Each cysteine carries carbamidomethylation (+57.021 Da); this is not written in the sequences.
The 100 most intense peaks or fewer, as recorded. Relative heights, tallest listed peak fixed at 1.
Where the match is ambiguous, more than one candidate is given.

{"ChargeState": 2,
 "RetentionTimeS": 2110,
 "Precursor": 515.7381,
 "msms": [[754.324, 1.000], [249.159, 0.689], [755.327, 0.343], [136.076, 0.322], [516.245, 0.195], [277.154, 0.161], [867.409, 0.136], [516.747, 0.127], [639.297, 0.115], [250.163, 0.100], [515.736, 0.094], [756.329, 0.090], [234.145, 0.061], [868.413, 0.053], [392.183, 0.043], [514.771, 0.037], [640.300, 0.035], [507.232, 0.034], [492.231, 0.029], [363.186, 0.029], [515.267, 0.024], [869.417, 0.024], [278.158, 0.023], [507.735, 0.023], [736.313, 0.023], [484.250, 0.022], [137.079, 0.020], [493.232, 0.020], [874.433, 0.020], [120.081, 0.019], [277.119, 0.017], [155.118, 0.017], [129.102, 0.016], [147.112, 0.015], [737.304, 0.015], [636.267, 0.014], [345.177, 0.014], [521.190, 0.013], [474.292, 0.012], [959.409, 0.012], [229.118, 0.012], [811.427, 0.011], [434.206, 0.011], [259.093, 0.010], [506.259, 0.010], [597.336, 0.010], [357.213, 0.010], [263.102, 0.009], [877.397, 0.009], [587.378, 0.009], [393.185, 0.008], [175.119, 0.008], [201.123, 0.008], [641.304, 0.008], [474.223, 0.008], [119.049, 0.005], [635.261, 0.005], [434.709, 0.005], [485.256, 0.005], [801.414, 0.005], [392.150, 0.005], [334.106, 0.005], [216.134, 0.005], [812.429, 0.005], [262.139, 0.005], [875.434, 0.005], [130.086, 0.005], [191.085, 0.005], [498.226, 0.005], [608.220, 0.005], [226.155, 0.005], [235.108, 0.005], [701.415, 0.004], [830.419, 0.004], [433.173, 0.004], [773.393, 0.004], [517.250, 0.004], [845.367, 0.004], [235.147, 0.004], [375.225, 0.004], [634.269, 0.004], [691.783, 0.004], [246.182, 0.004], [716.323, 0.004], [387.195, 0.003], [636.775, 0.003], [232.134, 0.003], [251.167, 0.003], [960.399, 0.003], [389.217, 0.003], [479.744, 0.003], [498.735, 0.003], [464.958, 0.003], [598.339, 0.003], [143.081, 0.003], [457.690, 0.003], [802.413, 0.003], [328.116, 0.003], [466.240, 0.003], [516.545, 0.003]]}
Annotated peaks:
147.112 → y1
234.145 → y2
363.186 → y3
492.231 → y4
639.297 → y5
754.324 → y6
867.409 → y7
434.206 → y7++
277.154 → b2
392.183 → b3
129.102 → y1-H2O
130.086 → y1-NH3
216.134 → y2-H2O
345.177 → y3-H2O
474.223 → y4-H2O
736.313 → y6-H2O
737.304 → y6-NH3
249.159 → a2
515.736 → prec++
201.123 → int. ID-CO
229.118 → int. ID
235.108 → int. DF-CO
259.093 → int. EE
263.102 → int. DF
277.119 → int. FE
521.190 → int. DFEE
120.081 → imm(F)
136.076 → imm(Y)
137.079 → imm(Y) M+1
235.147 → y2 M+1
250.163 → a2 M+1
251.167 → a2 M+2
278.158 → b2 M+1
393.185 → b3 M+1
434.709 → y7++ M+1
493.232 → y4 M+1
640.300 → y5 M+1
641.304 → y5 M+2
755.327 → y6 M+1
756.329 → y6 M+2
868.413 → y7 M+1
869.417 → y7 M+2
Best match: YIDFEESK [secure, 99%]
Theoretical neutral mass: 1029.4655 Da
From protein: Protocadherin alpha-4 (PCDHA4, Q9UN74)
Residues: 307-314
Neutral mass: 1029.462 Da
Stretches of unproven order: none

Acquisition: Source species: Homo sapiens. The peptide ions were fragmented by HCD.